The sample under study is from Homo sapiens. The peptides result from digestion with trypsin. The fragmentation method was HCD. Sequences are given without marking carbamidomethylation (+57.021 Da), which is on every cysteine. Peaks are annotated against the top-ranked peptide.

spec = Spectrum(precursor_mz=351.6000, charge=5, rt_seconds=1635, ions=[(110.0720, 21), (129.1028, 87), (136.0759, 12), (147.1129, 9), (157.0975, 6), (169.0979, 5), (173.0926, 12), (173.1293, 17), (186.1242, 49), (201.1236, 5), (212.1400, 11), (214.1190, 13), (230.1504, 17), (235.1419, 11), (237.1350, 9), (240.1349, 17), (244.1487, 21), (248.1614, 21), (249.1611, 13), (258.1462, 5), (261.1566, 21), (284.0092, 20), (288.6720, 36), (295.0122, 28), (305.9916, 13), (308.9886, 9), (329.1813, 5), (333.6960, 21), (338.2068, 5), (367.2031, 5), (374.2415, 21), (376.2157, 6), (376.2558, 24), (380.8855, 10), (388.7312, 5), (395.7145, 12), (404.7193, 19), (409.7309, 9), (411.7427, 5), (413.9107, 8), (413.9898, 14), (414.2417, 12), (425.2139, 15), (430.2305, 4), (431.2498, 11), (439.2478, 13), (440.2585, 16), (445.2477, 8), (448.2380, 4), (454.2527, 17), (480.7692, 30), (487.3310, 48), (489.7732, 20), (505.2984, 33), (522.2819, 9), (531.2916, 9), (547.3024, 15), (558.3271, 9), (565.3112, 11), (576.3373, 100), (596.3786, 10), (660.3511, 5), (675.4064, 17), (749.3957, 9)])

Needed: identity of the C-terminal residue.
Lysine (K)

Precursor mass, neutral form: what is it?
1752.964 Da. Working: subtract the proton mass 1.00728 from the m/z, then multiply by 5.

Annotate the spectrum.
576.3373,y5
129.1028,y1-H2O
288.6720,y5(2+)
505.2984,y4
480.7692,b10-H2O(2+)
376.2558,y3
110.0720,Imm-H
244.1487,y4-H2O(2+)
248.1614,y2
489.7732,b10(2+)
404.7193,b8(2+)
230.1504,b2
454.2527,b9(2+)
173.1293,TV-CO internal
675.4064,y6
395.7145,b8-H2O(2+)
173.0926,AT internal
212.1400,b2-H2O
380.8855,y11(3+)
237.1350,VH internal
531.2916,b11-H2O(2+)
147.1129,y1
558.3271,y5-H2O
445.2477,b9-H2O(2+)
413.9107,y12(3+)
157.0975,GV internal
338.2068,y6(2+)
329.1813,AEK internal
201.1236,TV internal
258.1462,b5(2+)
367.2031,b7-H2O(2+)
388.7312,y7(2+)
430.2305,AEKT internal

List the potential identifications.
TKEGVVHGVATVAEKTK
Conf.: fairly confident

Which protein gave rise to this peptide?
Alpha-synuclein (SNCA, P37840), residues 44 to 60.

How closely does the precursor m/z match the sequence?
Using the theoretical m/z of 351.6020, one obtains an error of -5.6 ppm.

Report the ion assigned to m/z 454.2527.
mz=454.2527; ion=b9(2+); description=the first 9 residues (TKEGVVHGV), charge 2+

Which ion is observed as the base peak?
mz=576.3373; ion=y5; description=the last 5 residues (AEKTK), charge 1+